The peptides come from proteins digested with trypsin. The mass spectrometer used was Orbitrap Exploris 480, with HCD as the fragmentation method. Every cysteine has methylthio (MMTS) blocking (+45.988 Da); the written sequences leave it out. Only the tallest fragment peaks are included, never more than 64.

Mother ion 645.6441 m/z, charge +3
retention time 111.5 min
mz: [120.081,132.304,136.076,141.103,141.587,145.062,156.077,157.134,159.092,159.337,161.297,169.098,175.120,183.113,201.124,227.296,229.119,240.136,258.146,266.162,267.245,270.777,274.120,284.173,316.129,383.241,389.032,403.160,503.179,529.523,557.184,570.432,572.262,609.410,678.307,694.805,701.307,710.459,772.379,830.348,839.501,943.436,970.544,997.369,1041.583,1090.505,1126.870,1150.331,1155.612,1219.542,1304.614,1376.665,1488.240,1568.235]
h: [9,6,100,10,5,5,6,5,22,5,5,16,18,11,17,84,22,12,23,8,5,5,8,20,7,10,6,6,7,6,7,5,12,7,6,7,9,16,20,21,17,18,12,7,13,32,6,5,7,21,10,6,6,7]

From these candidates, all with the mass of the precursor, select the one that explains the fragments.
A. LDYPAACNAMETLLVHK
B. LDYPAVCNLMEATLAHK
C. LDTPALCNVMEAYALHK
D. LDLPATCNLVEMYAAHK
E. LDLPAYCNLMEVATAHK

Best fit: A

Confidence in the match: firm
Peaks accounted for:
136.076  immonium Y
229.119  b2
284.173  y2
772.379  y14²⁺
201.124  a2
839.501  y7
710.459  y6
1041.583  y9
240.136  int. PAA
970.544  y8
1304.614  y11
383.241  y3
266.162  y2-H2O
609.410  y5
503.179  int. PAACN